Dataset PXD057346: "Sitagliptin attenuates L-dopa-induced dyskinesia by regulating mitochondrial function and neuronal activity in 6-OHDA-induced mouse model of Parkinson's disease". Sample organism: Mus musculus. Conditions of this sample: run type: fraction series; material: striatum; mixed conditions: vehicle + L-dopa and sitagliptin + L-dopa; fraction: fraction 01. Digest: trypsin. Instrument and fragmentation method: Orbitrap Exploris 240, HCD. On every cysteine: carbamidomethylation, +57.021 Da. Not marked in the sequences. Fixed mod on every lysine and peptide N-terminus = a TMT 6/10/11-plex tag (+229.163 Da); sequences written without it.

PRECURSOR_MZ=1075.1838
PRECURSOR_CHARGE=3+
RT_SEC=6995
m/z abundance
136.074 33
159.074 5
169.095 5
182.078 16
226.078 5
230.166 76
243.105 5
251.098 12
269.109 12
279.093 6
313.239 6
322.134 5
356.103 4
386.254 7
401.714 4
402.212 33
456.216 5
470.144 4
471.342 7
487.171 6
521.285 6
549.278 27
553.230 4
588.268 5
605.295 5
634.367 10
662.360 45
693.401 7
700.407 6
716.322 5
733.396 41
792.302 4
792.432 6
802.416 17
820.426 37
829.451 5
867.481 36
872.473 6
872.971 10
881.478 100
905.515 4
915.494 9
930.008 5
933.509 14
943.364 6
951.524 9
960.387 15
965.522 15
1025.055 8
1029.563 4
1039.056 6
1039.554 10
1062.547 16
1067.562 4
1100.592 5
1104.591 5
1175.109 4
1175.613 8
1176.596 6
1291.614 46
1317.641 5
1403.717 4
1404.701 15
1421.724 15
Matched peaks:
y1 +Y: 182.078
y2 +S: 269.109
b2 +GD: 402.212
b3 +F: 549.278
b4 +L: 662.360
b5 +A: 733.396
b6 +S: 820.426
b7 +L: 933.509
b8 +E: 1062.547
b9 +N: 1176.596
b10 +D: 1291.614
b11 +I: 1404.701
b12²⁺ +K: 881.478
b13²⁺ +P: 930.008
b14²⁺ +A: 965.522
b15²⁺ +F: 1039.056
b16²⁺ +G: 1067.562
b18²⁺ +TN: 1175.109
y2-H2O: 251.098
y3-H2O: 322.134
b6-H2O: 802.416
b7-H2O: 915.494
b12-H2O²⁺: 872.473
b12-NH3²⁺: 872.971
a3: 521.285
a4: 634.367
a6: 792.432
a7: 905.515
internal-AS: 159.074
internal-PA: 169.095
internal-NQ: 243.105
internal-DY: 279.093
internal-IK: 471.342
internal-NQED: 487.171
internal-PAFGTN: 588.268
internal-NDIK: 700.407
Y immonium: 136.074
cleaved tag: 230.166
b15²⁺ M+1: 1039.554
b18²⁺ M+1: 1175.613
First choice: GDFLASLENDIKPAFGTNQEDYASY (confident)
Formula: C139[13C]8H217N31[15N]2O48
Bonds covered: 18 of 24
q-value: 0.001
From protein: Vesicle-fusing ATPase (Nsf, P46460)
Location: 478-502
Taxon: Mus musculus
Neutral mass: 3222.530 Da
Order taken from the database: G1-D2, T17-N18, Q19-A23